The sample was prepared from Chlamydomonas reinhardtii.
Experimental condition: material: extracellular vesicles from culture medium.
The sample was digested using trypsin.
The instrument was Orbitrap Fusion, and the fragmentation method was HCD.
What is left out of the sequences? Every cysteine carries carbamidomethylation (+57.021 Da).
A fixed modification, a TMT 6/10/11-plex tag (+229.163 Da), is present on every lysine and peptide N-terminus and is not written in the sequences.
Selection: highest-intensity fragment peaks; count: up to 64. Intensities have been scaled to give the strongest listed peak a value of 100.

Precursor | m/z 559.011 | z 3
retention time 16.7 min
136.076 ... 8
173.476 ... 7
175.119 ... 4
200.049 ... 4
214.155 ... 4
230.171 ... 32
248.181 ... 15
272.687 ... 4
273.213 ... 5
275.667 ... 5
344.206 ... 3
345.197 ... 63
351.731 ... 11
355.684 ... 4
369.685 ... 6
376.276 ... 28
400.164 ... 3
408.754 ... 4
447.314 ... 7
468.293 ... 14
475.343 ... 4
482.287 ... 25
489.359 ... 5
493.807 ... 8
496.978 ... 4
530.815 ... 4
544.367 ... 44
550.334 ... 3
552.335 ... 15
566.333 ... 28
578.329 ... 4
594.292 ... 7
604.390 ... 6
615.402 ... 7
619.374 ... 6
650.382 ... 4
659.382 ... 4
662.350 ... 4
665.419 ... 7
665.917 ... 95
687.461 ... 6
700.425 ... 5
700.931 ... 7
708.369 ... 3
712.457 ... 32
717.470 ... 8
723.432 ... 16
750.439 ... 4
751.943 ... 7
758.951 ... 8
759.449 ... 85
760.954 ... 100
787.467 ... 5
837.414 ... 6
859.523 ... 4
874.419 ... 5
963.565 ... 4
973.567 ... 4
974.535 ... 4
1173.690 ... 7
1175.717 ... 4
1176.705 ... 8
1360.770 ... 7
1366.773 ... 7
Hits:
1) N[Deamidated]GGKFPAPAK | 99%
Modified residues: deamidation on N1; Molecular formula: C69[13C]12H130N15[15N]3O19; Calculated mass: 1674.0073 Da; Share of listed intensity explained: 45%; Cleavages seen: 7 of 9; Source protein: Uncharacterized protein (CHLRE_01g011000v5, A8HP90); Stretches of unproven order: G2-K4
Fragment matches: 665.917 y_9(2+); 345.197 b_1; 544.367 y_3; 712.457 y_5; 230.171 whole tag; 376.276 y_1; 566.333 b_7(2+); 482.287 b_5(2+); 615.402 y_4; 447.314 y_2; 619.374 internal-GGKF; 408.754 b_4(2+); 530.815 b_6(2+); 963.565 b_5; 650.382 b_9(2+); 859.523 y_6; 272.687 y_3(2+)